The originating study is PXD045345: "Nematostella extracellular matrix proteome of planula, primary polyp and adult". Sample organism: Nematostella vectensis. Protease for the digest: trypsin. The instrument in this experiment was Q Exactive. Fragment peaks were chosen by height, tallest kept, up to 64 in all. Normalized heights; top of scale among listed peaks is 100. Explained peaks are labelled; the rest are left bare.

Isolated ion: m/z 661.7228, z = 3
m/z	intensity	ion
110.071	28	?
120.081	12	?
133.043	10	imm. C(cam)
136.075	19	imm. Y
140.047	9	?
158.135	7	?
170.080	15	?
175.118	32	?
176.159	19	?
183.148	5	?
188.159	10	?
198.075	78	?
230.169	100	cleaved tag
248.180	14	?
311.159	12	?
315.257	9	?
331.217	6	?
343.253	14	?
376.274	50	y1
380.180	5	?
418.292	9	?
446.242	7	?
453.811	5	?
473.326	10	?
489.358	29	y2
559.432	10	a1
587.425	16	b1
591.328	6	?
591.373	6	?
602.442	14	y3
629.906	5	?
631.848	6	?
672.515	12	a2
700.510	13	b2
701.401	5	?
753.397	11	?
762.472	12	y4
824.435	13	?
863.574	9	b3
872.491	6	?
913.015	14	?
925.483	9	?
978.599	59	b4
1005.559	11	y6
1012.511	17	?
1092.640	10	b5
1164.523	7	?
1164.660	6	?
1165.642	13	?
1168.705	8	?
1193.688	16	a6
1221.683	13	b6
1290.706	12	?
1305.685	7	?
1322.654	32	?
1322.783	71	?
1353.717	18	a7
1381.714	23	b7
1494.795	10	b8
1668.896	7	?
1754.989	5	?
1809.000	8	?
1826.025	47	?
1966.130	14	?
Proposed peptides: {"[TMT6plex]-K[TMT6plex]IYDNEC[Carbamidomethyl]LLK[TMT6plex]": "very strong"}
Mods: a TMT 6/10/11-plex tag on the N-terminus, a TMT 6/10/11-plex tag on K1, carbamidomethylation on C7 and a TMT 6/10/11-plex tag on K10
Theoretical neutral mass: 1982.1479 Da
Bonds covered: 9 of 9
Termini: one end was not made by the enzyme
Residues the ladder does not order: none